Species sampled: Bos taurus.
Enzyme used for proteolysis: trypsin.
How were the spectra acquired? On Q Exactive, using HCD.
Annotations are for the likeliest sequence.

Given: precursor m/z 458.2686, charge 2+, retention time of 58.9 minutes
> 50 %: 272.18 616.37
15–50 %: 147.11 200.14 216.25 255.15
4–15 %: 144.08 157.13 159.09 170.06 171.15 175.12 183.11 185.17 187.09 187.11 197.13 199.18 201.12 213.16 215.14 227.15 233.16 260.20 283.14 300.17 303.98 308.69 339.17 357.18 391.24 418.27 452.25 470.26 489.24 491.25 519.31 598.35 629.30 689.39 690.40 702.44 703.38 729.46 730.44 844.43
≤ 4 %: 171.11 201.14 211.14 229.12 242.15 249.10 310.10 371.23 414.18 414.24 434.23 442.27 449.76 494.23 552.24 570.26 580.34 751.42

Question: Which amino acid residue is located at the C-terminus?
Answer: Lysine, i.e. K.

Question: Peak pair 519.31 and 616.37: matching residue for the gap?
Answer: The spacing comes out at 97.06. That corresponds to proline (P), residue mass 97.05.

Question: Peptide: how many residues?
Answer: 8 amino acid residues.

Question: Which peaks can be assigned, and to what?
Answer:
147.11	y1
159.09	W immonium
197.13	int TL-H2O
201.12	y4-NH3(2+)
211.14	int LP
215.14	int TL
260.20	y2
272.18	a2
300.17	b2
308.69	y6(2+)
357.18	int PTGT
418.27	y4
449.76	parent-NH3(2+)
470.26	int PTGTL
519.31	y5
598.35	y6-H2O
616.37	y6
751.42	b7-H2O

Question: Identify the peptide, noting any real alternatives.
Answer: WLPTGTLK
ID confidence: confident, 99%

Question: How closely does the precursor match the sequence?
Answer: Calculated m/z 458.2686 implies an error of +0.1 ppm.

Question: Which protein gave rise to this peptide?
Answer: Long-chain-fatty-acid--CoA ligase (ACSL6, A0A3Q1ME91), residues 566 to 573.

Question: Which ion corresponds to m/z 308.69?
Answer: Peak m/z 308.69 -> y6(2+): the last 6 residues (PTGTLK), charge 2+.

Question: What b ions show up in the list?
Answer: b2.